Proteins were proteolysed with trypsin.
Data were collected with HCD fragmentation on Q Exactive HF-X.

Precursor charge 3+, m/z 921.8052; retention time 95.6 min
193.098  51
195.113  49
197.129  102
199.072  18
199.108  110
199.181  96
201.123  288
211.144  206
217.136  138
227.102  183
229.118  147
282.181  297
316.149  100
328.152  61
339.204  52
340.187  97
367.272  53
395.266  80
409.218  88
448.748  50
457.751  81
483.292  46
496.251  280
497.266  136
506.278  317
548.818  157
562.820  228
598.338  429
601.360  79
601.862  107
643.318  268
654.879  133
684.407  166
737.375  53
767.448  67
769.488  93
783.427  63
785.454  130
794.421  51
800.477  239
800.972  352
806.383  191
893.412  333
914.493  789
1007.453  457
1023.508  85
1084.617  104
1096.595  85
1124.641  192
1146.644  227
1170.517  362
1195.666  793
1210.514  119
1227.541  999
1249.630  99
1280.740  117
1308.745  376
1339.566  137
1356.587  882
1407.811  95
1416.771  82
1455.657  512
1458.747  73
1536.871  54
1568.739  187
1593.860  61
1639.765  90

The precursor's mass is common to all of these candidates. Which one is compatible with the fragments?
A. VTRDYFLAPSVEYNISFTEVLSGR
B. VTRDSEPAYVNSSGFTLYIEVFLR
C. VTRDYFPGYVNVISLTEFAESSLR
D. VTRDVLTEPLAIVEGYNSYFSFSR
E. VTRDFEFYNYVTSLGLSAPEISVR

Choice D, VTRDVLTEPLAIVEGYNSYFSFSR.

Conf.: 0.99
Interpreted peaks: {"199.108": "internal-EP-CO", "201.123": "b2", "211.144": "internal-PL", "227.102": "internal-EP", "229.118": "internal-VE", "282.181": "internal-PLA", "328.152": "internal-TEP", "340.187": "internal-EPL", "395.266": "internal-PLAI", "409.218": "y3", "448.748": "b8-H2O(2+)", "457.751": "b8(2+)", "496.251": "y4", "497.266": "b9-H2O(2+)", "506.278": "b9(2+)", "562.820": "b10(2+)", "598.338": "b11(2+)", "643.318": "y5", "654.879": "b12(2+)", "684.407": "b6", "767.448": "b7-H2O", "785.454": "b7", "806.383": "y6", "893.412": "y7", "914.493": "b8", "1007.453": "y8", "1124.641": "b10", "1170.517": "y9", "1195.666": "b11", "1210.514": "y10-NH3", "1227.541": "y10", "1308.745": "b12", "1339.566": "y11-NH3", "1356.587": "y11", "1407.811": "b13", "1455.657": "y12", "1536.871": "b14", "1568.739": "y13", "1639.765": "y14"}